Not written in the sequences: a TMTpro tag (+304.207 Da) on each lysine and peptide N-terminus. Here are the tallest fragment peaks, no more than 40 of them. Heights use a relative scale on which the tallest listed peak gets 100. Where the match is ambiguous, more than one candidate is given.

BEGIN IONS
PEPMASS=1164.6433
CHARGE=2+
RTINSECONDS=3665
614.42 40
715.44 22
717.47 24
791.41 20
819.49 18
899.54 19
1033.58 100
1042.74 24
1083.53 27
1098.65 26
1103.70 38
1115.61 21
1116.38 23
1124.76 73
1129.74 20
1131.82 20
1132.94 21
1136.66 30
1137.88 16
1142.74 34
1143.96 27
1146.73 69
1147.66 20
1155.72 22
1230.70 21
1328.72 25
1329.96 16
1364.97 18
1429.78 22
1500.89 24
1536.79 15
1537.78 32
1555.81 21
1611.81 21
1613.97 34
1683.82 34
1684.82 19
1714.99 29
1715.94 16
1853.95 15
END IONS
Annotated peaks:
y6: 614.42
y7: 715.44
y9: 899.54
y11: 1098.65
y13: 1328.72
y15: 1555.81
y17: 1683.82
y19: 1853.95
b10: 1230.70
b12: 1429.78
b13: 1500.89
b14: 1613.97
b15: 1714.99
p-H2O(2+): 1155.72
y17 M+1: 1684.82
b15 M+1: 1715.94
Candidate peptides: {"GLGLGANLTEAQALTPTGPSR": "90%"}
Bond coverage: 9 of 20; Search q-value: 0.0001; Observed mass: 2327.272 Da; Order not shown by the fragments: G1-L2, G3-L4, G5-A6, N7-L8, T9-E10, A11-Q12, P16-R21

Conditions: Biological source: Homo sapiens. Trypsin digestion with RapiGest, TMTpro 16plex labelling, C18 SPE, Accucore150 column 180 min gradient, Orbitrap Fusion Lumos, MS3 TMT with real-time search. Sample conditions: strain: HEK293T; material: cultured cells; extract: AHA-labelled newly synthesized proteins, streptavidin enrichment. The protease used was trypsin. Instrument: Orbitrap Fusion Lumos; fragmentation: CID. Fragments were measured at unit resolution, so match them within 0.5 m/z.